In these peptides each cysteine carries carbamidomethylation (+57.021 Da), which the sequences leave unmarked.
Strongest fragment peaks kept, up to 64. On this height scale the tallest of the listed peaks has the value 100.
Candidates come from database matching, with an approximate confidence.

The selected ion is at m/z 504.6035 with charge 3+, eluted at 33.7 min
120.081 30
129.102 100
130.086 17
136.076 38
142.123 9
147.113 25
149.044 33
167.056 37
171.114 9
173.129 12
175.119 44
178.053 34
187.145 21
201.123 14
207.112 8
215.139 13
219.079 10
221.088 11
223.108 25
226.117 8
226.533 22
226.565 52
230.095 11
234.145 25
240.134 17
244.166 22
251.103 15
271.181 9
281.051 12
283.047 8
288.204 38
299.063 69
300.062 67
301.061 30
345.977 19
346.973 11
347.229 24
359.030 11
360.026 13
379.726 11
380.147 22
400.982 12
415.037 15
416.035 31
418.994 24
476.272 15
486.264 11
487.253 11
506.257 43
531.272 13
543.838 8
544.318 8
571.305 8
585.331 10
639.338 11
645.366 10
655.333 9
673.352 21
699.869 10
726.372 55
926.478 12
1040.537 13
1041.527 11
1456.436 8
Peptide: ITEKNSISYELSK - very high, 99%
PTMs: none
Monoisotopic mass: 1510.7879 Da
Precursor error: +0.5 ppm
Backbone bonds with an ion: 11 of 12
Source protein: Uncharacterized protein involved in exopolysaccharide biosynthesis (Ferpe_0101, H9U9S0)
Protein positions: 529-541
Protein's organism: Fervidobacterium pennivorans
Precursor neutral mass: 1510.789 Da
Residues the ladder does not order: E3-K4
Ions assigned:
129.102 y1-H2O
130.086 y1-NH3
136.076 imm(Y)
147.113 y1
187.145 a2
215.139 b2
234.145 y2
347.229 y3
380.147 internal SYE
476.272 y4
639.338 y5
655.333 b6-H2O
673.352 b6
699.869 y12(2+)
726.372 y6
926.478 y8
1040.537 y9

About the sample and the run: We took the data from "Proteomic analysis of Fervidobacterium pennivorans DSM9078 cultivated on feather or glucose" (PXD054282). Species of origin: Fervidobacterium pennivorans DSM 9078. Sample conditions: strain: DSM 9078; genome: CP003260. Peptides were generated by digestion with trypsin. Instrument: Orbitrap Exploris 480.